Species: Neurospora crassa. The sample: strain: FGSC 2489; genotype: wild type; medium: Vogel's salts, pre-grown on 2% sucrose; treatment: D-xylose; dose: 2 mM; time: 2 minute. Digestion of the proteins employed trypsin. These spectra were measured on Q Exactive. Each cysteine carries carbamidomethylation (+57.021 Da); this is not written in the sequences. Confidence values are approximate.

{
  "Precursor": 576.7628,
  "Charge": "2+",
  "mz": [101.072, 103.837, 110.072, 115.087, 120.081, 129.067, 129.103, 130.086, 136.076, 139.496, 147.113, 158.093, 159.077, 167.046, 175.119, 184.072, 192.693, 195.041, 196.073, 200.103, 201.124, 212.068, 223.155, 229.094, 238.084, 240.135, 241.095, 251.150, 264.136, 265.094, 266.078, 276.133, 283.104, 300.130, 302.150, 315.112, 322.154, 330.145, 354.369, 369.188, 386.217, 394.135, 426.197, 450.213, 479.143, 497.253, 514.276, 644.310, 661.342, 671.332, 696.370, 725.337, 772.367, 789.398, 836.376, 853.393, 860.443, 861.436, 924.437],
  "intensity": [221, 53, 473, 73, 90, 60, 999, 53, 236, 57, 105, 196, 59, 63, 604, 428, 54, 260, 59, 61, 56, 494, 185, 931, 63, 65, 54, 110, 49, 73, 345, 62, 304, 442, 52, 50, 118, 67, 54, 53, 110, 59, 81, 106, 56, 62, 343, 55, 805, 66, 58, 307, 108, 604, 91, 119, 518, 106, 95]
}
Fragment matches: y1 +R (175.119); y2 +M[Oxidation] (322.154); y3 +Q (450.213); y5 +FQ (725.337); y6 +Q (853.393); y7 +A (924.437); b2 +NN (229.094); b3 +A (300.130); y1-NH3 (158.093); y3-CH4SO (386.217); y4-CH4SO (514.276); y5-CH4SO (661.342); y6-CH4SO (789.398); y6-NH3 (836.376); y7-CH4SO (860.443); b2-NH3 (212.068); b3-NH3 (283.104); Q immonium (101.072); F immonium (120.081)
Candidate: NNAQFQQM[Oxidation]R, 99%
PTMs: oxidation on M8
Intensity explained: 56%
Protein match: UV excision repair protein RAD23 (rad23, Q7S306)
Organism: Neurospora crassa
Observed mass: 1151.511 Da